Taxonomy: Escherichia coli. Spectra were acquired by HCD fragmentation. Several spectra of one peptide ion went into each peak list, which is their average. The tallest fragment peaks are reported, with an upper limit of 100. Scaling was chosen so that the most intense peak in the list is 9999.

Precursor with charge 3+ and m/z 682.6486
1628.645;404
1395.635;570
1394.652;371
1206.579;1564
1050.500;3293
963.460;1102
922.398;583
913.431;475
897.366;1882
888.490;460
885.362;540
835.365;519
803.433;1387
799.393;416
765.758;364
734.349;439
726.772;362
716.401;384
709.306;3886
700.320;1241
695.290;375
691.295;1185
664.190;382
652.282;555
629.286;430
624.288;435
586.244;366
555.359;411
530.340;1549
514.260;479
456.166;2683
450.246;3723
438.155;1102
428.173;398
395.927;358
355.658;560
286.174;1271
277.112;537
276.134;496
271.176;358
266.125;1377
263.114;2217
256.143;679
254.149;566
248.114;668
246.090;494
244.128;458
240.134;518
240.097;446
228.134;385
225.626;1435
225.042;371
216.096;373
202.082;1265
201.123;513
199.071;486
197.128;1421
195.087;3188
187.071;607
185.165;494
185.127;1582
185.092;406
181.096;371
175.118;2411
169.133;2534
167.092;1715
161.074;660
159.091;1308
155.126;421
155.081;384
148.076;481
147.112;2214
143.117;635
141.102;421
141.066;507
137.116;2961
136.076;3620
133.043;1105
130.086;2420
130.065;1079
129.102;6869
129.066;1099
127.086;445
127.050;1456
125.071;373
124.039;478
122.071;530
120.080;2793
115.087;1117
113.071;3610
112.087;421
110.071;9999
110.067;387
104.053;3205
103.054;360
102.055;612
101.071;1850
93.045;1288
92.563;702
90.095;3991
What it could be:
#1 HGASCPVGMGVSC[Carbamidomethyl]SADRNIK	99%
PTMs: carbamidomethylation on C13 | Molecular formula: C81H136N28O28S3 | Calculated mass: 2044.9241 Da
Fragment annotation: 110.071 (imm(H)) | 129.102 (y1-H2O) | 709.306 (b8) | 1050.500 (y9) | 104.053 (imm(M)) | 195.087 (b2) | 456.166 (b5) | 130.086 (y1-NH3) | 147.112 (y1) | 897.366 (b10) | 167.092 (a2) | 1206.579 (y11) | 530.340 (y4) | 803.433 (y7) | 266.125 (b3) | 691.295 (b8-H2O) | 133.043 (imm(C(cam))) | 963.460 (y8) | 438.155 (b5-H2O) | 248.114 (b3-H2O) | 1395.635 (y13 M+1) | 254.149 (internal-PVG) | 652.282 (b7) | 885.362 (b18-NH3++) | 277.112 (b6++) | 246.090 (internal-GMG) | 244.128 (internal-GVS) | 624.288 (a7) | 112.087 (imm(R-NH3)) | 428.173 (a5) | 716.401 (y6) | 216.096 (internal-GAS) | 1394.652 (y13)